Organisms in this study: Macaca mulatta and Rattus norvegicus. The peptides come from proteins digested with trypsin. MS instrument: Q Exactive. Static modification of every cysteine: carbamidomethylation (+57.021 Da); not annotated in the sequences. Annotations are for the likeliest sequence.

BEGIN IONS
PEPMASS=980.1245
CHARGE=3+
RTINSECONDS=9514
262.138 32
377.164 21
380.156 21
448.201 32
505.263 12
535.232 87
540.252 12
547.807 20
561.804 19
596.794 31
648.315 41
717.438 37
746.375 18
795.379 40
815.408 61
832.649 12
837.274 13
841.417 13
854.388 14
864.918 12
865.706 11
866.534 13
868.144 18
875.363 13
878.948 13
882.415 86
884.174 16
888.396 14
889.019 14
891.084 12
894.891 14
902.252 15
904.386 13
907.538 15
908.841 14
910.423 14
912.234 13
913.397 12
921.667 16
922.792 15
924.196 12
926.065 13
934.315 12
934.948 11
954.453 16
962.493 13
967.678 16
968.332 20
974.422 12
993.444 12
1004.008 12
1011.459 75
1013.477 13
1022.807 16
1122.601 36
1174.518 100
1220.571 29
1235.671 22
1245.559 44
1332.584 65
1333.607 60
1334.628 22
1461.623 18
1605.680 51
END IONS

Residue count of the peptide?
Residues: 26.

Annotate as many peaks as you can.
262.138 y2; 377.164 y3; 448.201 y4; 535.232 y5; 648.315 y6; 795.379 y7; 882.415 y8; 1011.459 y9; 1174.518 y10; 1245.559 y11; 1332.584 y12; 1461.623 y13; 1605.680 y15; 1013.477 y19(2+); 380.156 b3; 913.397 b7; 1220.571 b10; 993.444 y9-H2O; 815.408 b7-H3PO4; 505.263 b9-H3PO4(2+); 1122.601 b10-H3PO4; 561.804 b10-H3PO4(2+); 1235.671 b11-H3PO4

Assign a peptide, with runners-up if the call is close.
VLS(+79.97)PLRS(+79.97)PPLIGSESAYESFLSADDK (near certain)

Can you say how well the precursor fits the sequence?
Computed m/z 980.1223, giving +2.3 ppm error.